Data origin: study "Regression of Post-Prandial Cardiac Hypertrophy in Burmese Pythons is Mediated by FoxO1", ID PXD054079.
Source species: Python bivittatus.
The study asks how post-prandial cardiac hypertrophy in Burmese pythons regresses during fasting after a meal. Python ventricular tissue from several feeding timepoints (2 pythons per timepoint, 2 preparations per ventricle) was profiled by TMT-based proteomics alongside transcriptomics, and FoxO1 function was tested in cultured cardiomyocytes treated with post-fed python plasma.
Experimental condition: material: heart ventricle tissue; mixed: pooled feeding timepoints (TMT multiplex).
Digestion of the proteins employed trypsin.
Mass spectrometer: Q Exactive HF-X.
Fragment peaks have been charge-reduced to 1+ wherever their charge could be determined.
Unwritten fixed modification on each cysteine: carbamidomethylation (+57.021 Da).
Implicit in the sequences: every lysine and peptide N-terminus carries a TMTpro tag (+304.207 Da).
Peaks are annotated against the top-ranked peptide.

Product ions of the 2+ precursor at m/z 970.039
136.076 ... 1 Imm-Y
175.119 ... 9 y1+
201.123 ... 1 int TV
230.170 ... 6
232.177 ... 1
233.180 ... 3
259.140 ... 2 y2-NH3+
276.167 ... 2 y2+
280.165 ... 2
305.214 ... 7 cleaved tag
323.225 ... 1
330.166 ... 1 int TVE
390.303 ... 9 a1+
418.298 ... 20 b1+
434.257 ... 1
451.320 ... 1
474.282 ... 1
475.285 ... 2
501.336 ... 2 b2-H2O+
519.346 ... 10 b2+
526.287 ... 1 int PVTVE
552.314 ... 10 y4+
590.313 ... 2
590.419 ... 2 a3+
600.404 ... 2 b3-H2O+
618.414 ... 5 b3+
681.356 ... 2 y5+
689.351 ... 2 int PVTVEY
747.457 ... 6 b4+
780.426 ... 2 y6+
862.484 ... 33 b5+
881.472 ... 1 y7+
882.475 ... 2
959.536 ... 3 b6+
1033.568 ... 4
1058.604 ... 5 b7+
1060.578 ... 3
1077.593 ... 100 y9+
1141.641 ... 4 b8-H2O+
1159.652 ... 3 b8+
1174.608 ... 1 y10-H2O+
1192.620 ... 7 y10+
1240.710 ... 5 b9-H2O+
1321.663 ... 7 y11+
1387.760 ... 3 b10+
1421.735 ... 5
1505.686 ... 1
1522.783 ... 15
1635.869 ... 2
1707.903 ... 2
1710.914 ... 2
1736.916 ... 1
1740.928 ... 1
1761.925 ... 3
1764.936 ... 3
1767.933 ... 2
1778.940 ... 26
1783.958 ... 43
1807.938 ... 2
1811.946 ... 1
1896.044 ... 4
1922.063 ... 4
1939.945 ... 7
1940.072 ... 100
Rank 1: LTVEDPVTVEYITR - 0.99
Mods: only the fixed ones
Molecular formula: C81[13C]7H144N18[15N]2O28
Explained intensity: 51%
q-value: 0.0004
Protein's organism: Python bivittatus
Neutral mass: 1938.063 Da
Order not shown by the fragments: Y11-I12